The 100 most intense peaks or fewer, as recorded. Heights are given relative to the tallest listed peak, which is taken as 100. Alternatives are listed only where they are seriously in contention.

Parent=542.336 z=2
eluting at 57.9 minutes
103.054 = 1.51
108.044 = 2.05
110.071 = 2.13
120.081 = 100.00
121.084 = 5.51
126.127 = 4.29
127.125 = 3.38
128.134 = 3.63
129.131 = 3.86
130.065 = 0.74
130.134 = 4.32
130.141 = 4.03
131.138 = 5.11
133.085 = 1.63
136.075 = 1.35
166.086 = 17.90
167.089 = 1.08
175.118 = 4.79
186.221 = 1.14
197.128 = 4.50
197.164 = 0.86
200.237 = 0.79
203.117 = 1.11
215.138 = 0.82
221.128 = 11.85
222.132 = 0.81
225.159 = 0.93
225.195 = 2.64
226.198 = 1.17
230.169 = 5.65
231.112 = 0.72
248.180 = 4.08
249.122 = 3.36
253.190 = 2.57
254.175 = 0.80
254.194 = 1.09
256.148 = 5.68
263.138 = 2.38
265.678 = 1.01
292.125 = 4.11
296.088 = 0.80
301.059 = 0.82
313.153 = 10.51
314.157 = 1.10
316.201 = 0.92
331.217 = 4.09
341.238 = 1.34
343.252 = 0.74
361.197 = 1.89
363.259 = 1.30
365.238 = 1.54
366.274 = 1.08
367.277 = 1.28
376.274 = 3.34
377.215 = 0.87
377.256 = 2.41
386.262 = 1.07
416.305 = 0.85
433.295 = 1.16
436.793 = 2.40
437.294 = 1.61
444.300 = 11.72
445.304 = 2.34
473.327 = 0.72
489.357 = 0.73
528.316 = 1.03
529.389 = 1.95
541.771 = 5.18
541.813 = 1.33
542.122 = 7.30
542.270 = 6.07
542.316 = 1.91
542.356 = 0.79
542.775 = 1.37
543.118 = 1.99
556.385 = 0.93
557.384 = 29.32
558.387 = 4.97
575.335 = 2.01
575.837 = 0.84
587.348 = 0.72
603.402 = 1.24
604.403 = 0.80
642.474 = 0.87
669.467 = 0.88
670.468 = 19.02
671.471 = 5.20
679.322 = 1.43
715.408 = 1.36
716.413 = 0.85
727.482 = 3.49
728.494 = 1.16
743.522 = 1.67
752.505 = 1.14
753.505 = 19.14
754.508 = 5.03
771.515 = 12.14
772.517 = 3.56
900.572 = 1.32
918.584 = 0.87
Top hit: (+229.16)-TLLLTFF
Posterior probability: 0.99
Mods: a TMT 6/10/11-plex tag on the N-terminus | Share of listed intensity explained: 73% | Bond coverage: 6 of 6 | Measured neutral mass: 1082.657 Da | Stretches of unproven order: none
Fragment assignments:
- y1, 166.09
- y2, 313.15
- b1, 331.22
- b2, 444.30
- b3, 557.38
- b4, 670.47
- b5, 771.52
- b6, 918.58
- b5-H2O, 753.51
- b6-H2O, 900.57
- a2, 416.31
- a3, 529.39
- a4, 642.47
- a5, 743.52
- int(LT-H2O), 197.13
- int(LT), 215.14
- int(TF-CO), 221.13
- int(TF-H2O), 231.11
- int(TF), 249.12
- imm(F), 120.08
- intact tag, 230.17
- reporter, 126.13
- reporter, 127.13
- reporter, 128.13
- reporter, 129.13
- reporter, 130.13
- reporter, 130.14
- reporter, 131.14
- imm(F) iso1, 121.08
- y1 iso1, 167.09
- int(TF-CO) iso1, 222.13
- y2 iso1, 314.16
- b2 iso1, 445.30
- b3 iso1, 558.39
- b4 iso1, 671.47
- b5-H2O iso1, 754.51
- b5 iso1, 772.52

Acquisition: The sample was taken from Oceanidesulfovibrio marinus. Proteins were proteolysed with trypsin. Fragmentation: HCD; instrument: Q Exactive Plus.